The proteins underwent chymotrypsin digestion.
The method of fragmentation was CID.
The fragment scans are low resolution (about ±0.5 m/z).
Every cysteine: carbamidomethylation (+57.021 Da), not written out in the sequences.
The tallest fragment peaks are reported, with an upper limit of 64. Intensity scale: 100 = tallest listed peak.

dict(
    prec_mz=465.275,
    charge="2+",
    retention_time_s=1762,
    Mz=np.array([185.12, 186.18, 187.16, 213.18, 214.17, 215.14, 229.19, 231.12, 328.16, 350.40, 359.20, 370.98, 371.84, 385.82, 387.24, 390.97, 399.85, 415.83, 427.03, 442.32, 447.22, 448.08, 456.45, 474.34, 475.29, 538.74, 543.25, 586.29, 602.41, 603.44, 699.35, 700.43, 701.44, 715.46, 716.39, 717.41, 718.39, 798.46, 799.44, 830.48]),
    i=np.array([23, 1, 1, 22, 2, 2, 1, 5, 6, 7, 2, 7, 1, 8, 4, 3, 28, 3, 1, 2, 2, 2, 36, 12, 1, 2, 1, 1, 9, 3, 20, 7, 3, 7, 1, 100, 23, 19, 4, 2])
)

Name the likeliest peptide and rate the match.
VIDQSRVL (confidence 99%)

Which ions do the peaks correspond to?
231.12 -> y2, 387.24 -> y3, 474.34 -> y4, 602.41 -> y5, 717.41 -> y6, 359.20 -> y6++, 830.48 -> y7, 415.83 -> y7++, 213.18 -> b2, 328.16 -> b3, 543.25 -> b5, 699.35 -> b6, 798.46 -> b7, 399.85 -> b7++, 185.12 -> a2, 456.45 -> p-H2O++, 475.29 -> y4 M+1, 603.44 -> y5 M+1, 718.39 -> y6 M+1, 799.44 -> b7 M+1

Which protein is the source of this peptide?
Uromodulin (UMOD, P07911), residues 592 to 599.